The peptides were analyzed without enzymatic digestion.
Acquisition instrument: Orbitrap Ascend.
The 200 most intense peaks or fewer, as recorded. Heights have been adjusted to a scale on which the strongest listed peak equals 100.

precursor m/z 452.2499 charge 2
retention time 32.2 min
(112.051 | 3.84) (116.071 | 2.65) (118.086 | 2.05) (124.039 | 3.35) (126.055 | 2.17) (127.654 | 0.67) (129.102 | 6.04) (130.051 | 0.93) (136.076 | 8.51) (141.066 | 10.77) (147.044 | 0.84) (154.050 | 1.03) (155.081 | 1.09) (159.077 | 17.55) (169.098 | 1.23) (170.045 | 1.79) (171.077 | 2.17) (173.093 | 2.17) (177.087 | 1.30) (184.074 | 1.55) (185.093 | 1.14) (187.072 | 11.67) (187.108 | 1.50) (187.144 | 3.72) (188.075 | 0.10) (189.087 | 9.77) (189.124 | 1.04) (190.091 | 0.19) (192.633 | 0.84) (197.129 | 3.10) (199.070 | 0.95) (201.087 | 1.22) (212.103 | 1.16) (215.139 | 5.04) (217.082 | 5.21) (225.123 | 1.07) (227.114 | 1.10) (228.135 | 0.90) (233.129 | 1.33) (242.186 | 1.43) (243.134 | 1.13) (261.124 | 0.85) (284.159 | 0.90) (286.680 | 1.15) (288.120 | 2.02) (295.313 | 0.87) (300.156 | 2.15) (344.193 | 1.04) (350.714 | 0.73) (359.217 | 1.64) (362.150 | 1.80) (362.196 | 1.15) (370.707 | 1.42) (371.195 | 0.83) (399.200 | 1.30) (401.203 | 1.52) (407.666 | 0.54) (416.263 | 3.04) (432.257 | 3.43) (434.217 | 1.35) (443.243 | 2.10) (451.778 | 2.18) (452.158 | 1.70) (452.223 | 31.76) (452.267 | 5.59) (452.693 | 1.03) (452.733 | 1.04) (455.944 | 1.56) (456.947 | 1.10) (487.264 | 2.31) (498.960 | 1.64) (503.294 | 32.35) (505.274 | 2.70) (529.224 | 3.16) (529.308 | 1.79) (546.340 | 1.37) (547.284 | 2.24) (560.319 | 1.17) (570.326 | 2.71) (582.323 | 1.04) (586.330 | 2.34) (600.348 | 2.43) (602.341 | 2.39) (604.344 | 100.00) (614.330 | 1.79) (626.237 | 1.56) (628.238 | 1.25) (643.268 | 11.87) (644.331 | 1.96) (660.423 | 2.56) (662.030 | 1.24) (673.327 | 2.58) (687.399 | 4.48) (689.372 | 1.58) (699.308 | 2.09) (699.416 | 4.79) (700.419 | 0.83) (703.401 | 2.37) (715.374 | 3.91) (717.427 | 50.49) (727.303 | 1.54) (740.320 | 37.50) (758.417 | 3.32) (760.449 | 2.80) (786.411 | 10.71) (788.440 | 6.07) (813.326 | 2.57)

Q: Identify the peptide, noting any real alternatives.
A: GEITSRAAV, 0.99

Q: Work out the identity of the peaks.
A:
118.086,y1
159.077,a2
171.077,internal TS-H2O
187.072,b2
187.144,internal IT-CO
188.075,b2+i
189.087,internal TS
189.124,y2
190.091,internal TS+i
197.129,internal IT-H2O
215.139,internal IT
225.123,internal EI-H2O
243.134,internal EI
300.156,b3
359.217,y7(2+)
401.203,b4
416.263,y4
443.243,prec-H2O(2+)
503.294,y5
586.330,y6-H2O
604.344,y6
644.331,b6
699.416,y7-H2O
700.419,y7-H2O+i
715.374,b7
717.427,y7
758.417,a8
786.411,b8

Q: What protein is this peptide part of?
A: S-adenosylmethionine synthase isoform type-2 (MAT2A, P31153), residues 69 to 77.

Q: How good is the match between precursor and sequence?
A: m/z calculated: 452.2483. Resulting error: +3.4 ppm.

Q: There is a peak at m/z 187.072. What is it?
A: m/z: 187.072 | Ion: b2 | Description: the first 2 residues (GE), charge 1+

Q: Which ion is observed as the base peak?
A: m/z 604.344 is identified as y6, representing the last 6 residues (TSRAAV), charge 1+.